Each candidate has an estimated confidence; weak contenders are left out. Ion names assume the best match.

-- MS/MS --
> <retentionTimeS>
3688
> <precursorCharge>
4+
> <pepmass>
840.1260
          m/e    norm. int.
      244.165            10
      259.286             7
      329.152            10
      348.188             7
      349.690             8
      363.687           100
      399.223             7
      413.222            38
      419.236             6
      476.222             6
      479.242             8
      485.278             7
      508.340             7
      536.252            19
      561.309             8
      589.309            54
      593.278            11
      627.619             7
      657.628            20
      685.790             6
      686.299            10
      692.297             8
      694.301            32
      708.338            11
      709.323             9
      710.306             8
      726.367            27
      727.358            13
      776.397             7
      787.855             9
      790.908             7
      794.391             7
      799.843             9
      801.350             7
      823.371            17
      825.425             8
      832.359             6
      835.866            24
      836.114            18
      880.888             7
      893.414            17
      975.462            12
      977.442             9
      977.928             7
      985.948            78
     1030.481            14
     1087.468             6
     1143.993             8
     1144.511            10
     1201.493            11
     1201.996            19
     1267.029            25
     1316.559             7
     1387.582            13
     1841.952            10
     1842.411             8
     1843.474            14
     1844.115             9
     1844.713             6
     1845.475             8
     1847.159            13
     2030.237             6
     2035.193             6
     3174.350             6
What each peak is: 419.236: y3 +FPR | 1143.993: y20(2+) | 1201.493: y21(2+) +D | 801.350: y21(3+) | 1267.029: y22(2+) +M | 1316.559: y23(2+) +V | 329.152: b3 +RGD | 476.222: b4 +F | 589.309: b5 +I | 726.367: b6 +H | 363.687: b6(2+) | 825.425: b7 +V | 413.222: b7(2+) | 536.252: b9(2+) +MD | 593.278: b10(2+) +N | 1387.582: b12 +SD | 694.301: b12(2+) | 799.843: b14(2+) +PN | 985.948: b16(2+) +WW | 657.628: b16(3+) | 977.442: y17-NH3(2+) | 685.790: b12-NH3(2+) | 561.309: a5 | 835.866: parent-NH3(4+) | 836.114: parent-NH3(4+) M+1 | 1201.996: y21(2+) M+1
Best hit: RGDFIHVMDNSDPNWWKGACHGQT[Dehydrated]GM[Oxidation]FPR
Probability: 30%
Other candidates: something unlisted (confidence 70%)

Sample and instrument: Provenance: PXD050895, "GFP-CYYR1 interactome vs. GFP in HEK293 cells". The sample material stems from Homo sapiens. Conditions of this sample: strain: HEK293; material: cell lysate; extract: GFP-Trap affinity pull-down. The proteins underwent trypsin digestion. Instrument and fragmentation method: Q Exactive HF-X, HCD.